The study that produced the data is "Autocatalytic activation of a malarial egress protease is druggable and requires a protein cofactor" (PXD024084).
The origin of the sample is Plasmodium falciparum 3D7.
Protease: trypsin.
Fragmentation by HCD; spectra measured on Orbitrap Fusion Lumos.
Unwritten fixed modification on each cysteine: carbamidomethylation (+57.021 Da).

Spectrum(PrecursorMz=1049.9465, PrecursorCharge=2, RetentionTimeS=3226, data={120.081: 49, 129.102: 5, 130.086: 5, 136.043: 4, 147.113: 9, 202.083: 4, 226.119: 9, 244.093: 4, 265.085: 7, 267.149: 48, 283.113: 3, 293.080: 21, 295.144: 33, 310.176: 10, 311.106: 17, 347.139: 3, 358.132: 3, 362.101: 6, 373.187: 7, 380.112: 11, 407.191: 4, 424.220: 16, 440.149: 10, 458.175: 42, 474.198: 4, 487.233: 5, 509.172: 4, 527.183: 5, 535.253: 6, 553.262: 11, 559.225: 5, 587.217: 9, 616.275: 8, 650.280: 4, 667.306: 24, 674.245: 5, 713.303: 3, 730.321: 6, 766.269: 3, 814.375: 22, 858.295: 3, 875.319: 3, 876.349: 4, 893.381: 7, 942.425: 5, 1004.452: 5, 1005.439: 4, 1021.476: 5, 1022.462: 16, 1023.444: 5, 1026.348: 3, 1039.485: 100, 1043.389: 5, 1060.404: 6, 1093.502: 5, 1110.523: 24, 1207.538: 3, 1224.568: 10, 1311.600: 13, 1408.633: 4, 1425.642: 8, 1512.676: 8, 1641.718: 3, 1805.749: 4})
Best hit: FFM[+31.9898]ESNSNAPQFNENYK (90%)
Molecular formula: C92H127N23O32S
Calculated mass: 2097.8738 Da
Mass error: +2.2 ppm
Cleavages seen: 15 of 16
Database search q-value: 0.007
From protein: Merozoite surface protein MSA180 (PF3D7_1014100, Q8IJQ4)
Protein's organism: Plasmodium falciparum
Residues the ladder does not order: none
Fragment annotation:
immonium F	120.081
y1-H2O	129.102
y1-NH3	130.086
y1	147.113
internal-SN	202.083
internal-PQ	226.119
internal-NE	244.093
internal-M[+31.9898]E-CO	265.085
a2	267.149
internal-FM[+31.9898]-CO	283.113
internal-M[+31.9898]E	293.080
b2	295.144
y2	310.176
internal-FM[+31.9898]	311.106
internal-M[+31.9898]ES-H2O	362.101
internal-PQF	373.187
internal-M[+31.9898]ES	380.112
y3-NH3	407.191
y3	424.220
internal-FM[+31.9898]E	440.149
b3	458.175
internal-PQFN	487.233
internal-FM[+31.9898]ES	527.183
y4-H2O	535.253
y4	553.262
a4	559.225
b4	587.217
internal-PQFNE	616.275
y5-NH3	650.280
y5	667.306
b5	674.245
internal-PQFNEN	730.321
y6	814.375
b7-NH3	858.295
b7	875.319
y7	942.425
y8-H2O	1021.476
y8-NH3	1022.462
y8	1039.485
b9-NH3	1043.389
b9	1060.404
y9-NH3	1093.502
y9	1110.523
y10-NH3	1207.538
y10	1224.568
y11	1311.600
y12	1425.642
y13	1512.676
y14	1641.718